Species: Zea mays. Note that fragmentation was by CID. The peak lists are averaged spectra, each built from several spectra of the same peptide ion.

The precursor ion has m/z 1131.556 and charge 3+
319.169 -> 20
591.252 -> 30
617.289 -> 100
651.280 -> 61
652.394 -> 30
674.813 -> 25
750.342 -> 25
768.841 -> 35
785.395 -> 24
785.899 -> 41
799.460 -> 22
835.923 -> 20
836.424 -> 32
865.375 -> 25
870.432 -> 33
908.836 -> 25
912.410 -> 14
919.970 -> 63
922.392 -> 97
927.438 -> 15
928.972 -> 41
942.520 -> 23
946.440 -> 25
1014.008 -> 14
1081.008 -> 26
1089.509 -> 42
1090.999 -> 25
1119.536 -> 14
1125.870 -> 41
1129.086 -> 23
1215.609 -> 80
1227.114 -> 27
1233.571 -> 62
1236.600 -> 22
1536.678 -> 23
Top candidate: APGLLSIFSDDVPTGVTSVSTDPTLGDVNSMGSR
Match confidence: 90%
Modified residues: none
Share of listed intensity explained: 55%
Cleavages seen: 11 of 33
Order not fixed by the main ion series: A1-I7, S9-V12, P13-V16, T17-V19, S20-D22, P23-L25, N29-M31, G32-R34
Explained peaks:
319.169 -> 20 = y3
591.252 -> 30 = ?
617.289 -> 100 = y12++
651.280 -> 61 = y6
652.394 -> 30 = b7
674.813 -> 25 = ?
750.342 -> 25 = y7
768.841 -> 35 = y15++
785.395 -> 24 = ?
785.899 -> 41 = ?
799.460 -> 22 = b8
835.923 -> 20 = ?
836.424 -> 32 = ?
865.375 -> 25 = y8
870.432 -> 33 = ?
908.836 -> 25 = ?
912.410 -> 14 = y18++
919.970 -> 63 = ?
922.392 -> 97 = y9
927.438 -> 15 = ?
928.972 -> 41 = ?
942.520 -> 23 = ?
946.440 -> 25 = ?
1014.008 -> 14 = ?
1081.008 -> 26 = ?
1089.509 -> 42 = y22++
1090.999 -> 25 = ?
1119.536 -> 14 = ?
1125.870 -> 41 = parent-NH3+++
1129.086 -> 23 = ?
1215.609 -> 80 = b12
1227.114 -> 27 = ?
1233.571 -> 62 = y12
1236.600 -> 22 = ?
1536.678 -> 23 = y15